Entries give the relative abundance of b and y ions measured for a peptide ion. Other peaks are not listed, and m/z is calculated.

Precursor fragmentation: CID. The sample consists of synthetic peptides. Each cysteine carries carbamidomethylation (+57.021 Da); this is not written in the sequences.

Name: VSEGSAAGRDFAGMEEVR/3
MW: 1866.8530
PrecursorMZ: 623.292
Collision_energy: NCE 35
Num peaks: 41
187.108 4 b2
274.187 8 y2
316.150 2 b3
332.160 3 y5²⁺
360.671 5 y6²⁺
373.172 4 b4
396.189 6 y7²⁺
403.230 6 y3
408.204 4 b9²⁺
460.204 4 b5
465.717 5 b10²⁺
469.724 5 y8²⁺
527.237 6 y9²⁺
531.241 17 b6
532.273 18 y4
539.252 12 b11²⁺
574.770 20 b12²⁺
602.278 16 b7
603.281 17 b13²⁺
605.288 100 y10²⁺
633.798 28 y11²⁺
659.299 5 b8
663.313 7 y5
668.801 6 b14²⁺
669.317 40 y12²⁺
704.836 26 y13²⁺
720.334 37 y6
733.322 13 b15²⁺
748.352 18 y14²⁺
776.862 59 y15²⁺
791.372 16 y7
797.844 4 b16²⁺
815.401 3 b9
841.384 90 y16²⁺
847.378 8 b17²⁺
884.900 22 y17²⁺
930.428 4 b10
938.440 2 y8
1053.467 2 y9
1077.496 2 b11
1148.533 1 b12

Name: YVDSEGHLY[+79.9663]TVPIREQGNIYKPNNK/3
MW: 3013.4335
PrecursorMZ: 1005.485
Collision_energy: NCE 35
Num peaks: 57
375.199 6 y3
378.166 3 b3
382.208 1 y6²⁺
394.664 2 b7²⁺
438.751 1 y7²⁺
451.206 3 b8²⁺
465.198 1 b4
472.251 48 y4
495.772 1 y8²⁺
524.283 2 y9²⁺
572.721 9 b9²⁺
588.312 1 y10²⁺
594.241 2 b5
600.346 15 y5
623.245 1 b10²⁺
651.262 2 b6
652.833 3 y11²⁺
672.779 3 b11²⁺
721.305 1 b12²⁺
763.410 21 y6
787.426 5 y13²⁺
788.321 19 b7
835.952 100 y14²⁺
855.898 9 b14²⁺
876.494 11 y7
885.487 19 y15²⁺
901.405 23 b8
920.419 6 b15²⁺
936.010 13 y16²⁺
984.449 7 b16²⁺
990.537 2 y8
1047.558 5 y9
1057.525 17 y17²⁺
1069.981 7 b18²⁺
1114.067 8 y18²⁺
1126.523 26 b19²⁺
1144.435 9 b9
1175.617 3 y10
1182.597 16 y19²⁺
1208.054 25 b20²⁺
1211.107 18 y20²⁺
1245.482 3 b10
1272.102 66 b21²⁺
1275.629 3 y21²⁺
1304.659 1 y11
1319.145 17 y22²⁺
1320.628 1 b22²⁺
1344.551 21 b11
1376.658 20 y23²⁺
1377.650 11 b23²⁺
1426.192 4 y24²⁺
1434.671 3 b24²⁺
1460.760 2 y12
1554.688 6 b13
1573.844 2 y13
1670.897 3 y14
1769.966 1 y15

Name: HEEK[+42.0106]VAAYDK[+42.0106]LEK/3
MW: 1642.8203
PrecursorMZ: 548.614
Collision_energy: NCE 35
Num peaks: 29
267.109 1 b2
276.155 12 y2
280.176 1 y4²⁺
283.632 18 b4²⁺
333.166 53 b5²⁺
337.690 3 y5²⁺
368.685 100 b6²⁺
389.239 10 y3
396.151 2 b3
404.203 78 b7²⁺
419.221 33 y6²⁺
454.740 37 y7²⁺
485.735 27 b8²⁺
490.258 44 y8²⁺
539.793 18 y9²⁺
559.345 8 y4
566.257 28 b4
628.301 9 b10²⁺
665.325 69 b5
674.372 53 y5
684.843 26 b11²⁺
689.367 2 y11²⁺
736.362 39 b6
749.365 93 b12²⁺
807.400 38 b7
837.435 84 y6
908.472 58 y7
970.463 3 b8
979.509 26 y8

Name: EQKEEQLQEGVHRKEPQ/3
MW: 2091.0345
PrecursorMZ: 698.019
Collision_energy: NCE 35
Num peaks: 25
244.129 24 y2
258.108 2 b2
373.172 2 y3
397.717 7 y6²⁺
447.251 2 y7²⁺
475.762 36 y8²⁺
501.267 3 y4
540.283 8 y9²⁺
604.313 10 y10²⁺
644.289 7 b5
649.815 44 b11²⁺
657.368 7 y5
660.855 15 y11²⁺
724.884 29 y12²⁺
789.405 66 y13²⁺
794.427 10 y6
796.395 5 b13²⁺
853.926 100 y14²⁺
860.442 5 b14²⁺
893.495 5 y7
917.974 47 y15²⁺
924.964 15 b15²⁺
950.517 5 y8
973.490 3 b16²⁺
1079.559 3 y9